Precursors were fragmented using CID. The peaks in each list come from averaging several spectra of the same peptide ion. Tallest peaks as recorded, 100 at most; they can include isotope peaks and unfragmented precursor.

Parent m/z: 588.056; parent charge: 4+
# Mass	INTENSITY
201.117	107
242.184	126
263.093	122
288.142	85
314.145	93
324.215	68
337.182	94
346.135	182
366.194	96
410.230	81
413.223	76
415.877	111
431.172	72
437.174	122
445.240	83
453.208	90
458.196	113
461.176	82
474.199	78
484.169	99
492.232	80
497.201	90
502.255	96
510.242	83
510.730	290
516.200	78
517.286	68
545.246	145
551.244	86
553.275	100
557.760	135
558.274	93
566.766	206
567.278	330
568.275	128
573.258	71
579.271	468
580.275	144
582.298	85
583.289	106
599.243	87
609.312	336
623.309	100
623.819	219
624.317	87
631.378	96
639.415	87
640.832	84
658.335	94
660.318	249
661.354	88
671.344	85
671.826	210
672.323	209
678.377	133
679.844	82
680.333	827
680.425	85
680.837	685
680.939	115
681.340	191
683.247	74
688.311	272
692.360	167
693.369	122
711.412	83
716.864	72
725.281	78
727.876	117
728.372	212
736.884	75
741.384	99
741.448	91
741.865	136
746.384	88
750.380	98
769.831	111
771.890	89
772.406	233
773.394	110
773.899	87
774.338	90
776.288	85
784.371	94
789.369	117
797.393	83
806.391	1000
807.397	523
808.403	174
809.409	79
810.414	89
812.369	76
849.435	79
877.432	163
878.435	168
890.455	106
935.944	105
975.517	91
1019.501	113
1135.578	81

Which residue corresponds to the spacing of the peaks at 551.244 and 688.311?
Gap 137.067: histidine (H), residue mass 137.059.

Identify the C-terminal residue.
Lysine, symbol K.

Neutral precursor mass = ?
The m/z less the proton mass (1.00728), all multiplied by 4, is 2348.195 Da.

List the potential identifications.
1) INEGHHPFSLLNIANIMDVSK	99%

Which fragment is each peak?
  201.117 int SL
  346.135 int MDV
  415.877 b11+++
  445.240 int PFSL
  458.196 b8-NH3++
  461.176 int EGHH
  474.199 int NIMD
  510.242 b9++
  551.244 b5
  553.275 b15+++
  557.760 b10-H2O++
  558.274 b10-NH3++
  566.766 b10++
  579.271 y5
  580.275 y5 isotope
  609.312 y11++
  623.309 b11++
  660.318 a6
  671.344 b12-H2O++
  671.826 b12-NH3++
  672.323 b12-NH3++ isotope
  680.333 b12++
  680.837 b12++ isotope
  681.340 b12++ 2nd isotope
  688.311 b6
  692.360 y6
  693.369 y6 isotope
  727.876 b13-H2O++
  728.372 b13-NH3++
  736.884 b13++
  772.406 b14++
  789.369 y7-NH3
  806.391 y7
  807.397 y7 isotope
  808.403 y7 2nd isotope
  809.409 y7 3rd isotope
  877.432 y8
  878.435 y8 isotope

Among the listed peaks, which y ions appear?
y5, y6, y7, y8 and y11.

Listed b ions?
b5, b6, b9, b10, b11, b12, b13, b14 and b15.

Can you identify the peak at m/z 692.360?
The signal at m/z 692.360 corresponds to y6, namely the last 6 residues (IMDVSK), charge 1+.